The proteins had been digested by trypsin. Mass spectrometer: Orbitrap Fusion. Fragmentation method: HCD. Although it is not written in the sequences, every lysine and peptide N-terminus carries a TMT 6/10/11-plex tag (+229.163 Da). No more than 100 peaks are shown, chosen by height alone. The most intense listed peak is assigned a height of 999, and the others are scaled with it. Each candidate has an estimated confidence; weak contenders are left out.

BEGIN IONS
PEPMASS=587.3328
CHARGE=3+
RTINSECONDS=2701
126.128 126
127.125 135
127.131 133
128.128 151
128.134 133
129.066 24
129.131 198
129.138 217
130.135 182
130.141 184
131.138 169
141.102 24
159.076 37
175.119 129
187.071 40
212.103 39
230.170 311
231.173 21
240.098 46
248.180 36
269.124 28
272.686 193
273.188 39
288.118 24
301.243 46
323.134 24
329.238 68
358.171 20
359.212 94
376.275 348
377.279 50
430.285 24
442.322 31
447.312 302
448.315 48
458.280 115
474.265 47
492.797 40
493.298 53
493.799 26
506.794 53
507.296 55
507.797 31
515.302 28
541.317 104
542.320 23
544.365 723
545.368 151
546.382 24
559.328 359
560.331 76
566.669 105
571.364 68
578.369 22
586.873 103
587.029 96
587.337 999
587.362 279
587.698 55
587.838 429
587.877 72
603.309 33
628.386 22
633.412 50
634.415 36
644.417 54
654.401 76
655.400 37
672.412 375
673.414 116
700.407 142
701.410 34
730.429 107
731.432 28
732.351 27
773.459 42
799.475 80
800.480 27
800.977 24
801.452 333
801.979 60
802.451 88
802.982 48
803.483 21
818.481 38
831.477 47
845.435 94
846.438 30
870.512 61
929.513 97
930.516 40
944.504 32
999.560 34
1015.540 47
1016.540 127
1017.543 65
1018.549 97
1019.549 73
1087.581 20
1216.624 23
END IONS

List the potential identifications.
EVTIEQTGEPAK (firm, 99%)

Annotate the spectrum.
376.275 y1 | 447.312 y2 | 544.365 y3 | 272.686 y3^2 | 730.429 y5 | 831.477 y6 | 359.212 b1 | 458.280 b2 | 559.328 b3 | 672.412 b4 | 801.452 b5 | 929.513 b6 | 1087.581 b8 | 1216.624 b9 | 655.400 y4-18 | 541.317 b3-18 | 654.401 b4-18 | 430.285 a2 | 644.417 a4 | 773.459 a5 | 159.076 int(TG) | 187.071 int(GE) | 288.118 int(TGE) | 230.170 whole tag | 126.128 reporter | 127.125 reporter | 127.131 reporter | 128.128 reporter | 128.134 reporter | 129.131 reporter | 129.138 reporter | 130.135 reporter | 130.141 reporter | 131.138 reporter | 231.173 whole tag 13C | 273.188 y3^2 13C | 377.279 y1 13C | 448.315 y2 13C | 542.320 b3-18 13C | 545.368 y3 13C | 560.331 b3 13C | 673.414 b4 13C | 731.432 y5 13C | 802.451 b5 13C | 930.516 b6 13C

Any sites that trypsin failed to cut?
Zero.

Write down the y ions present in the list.
y1, y2, y3, y5 and y6.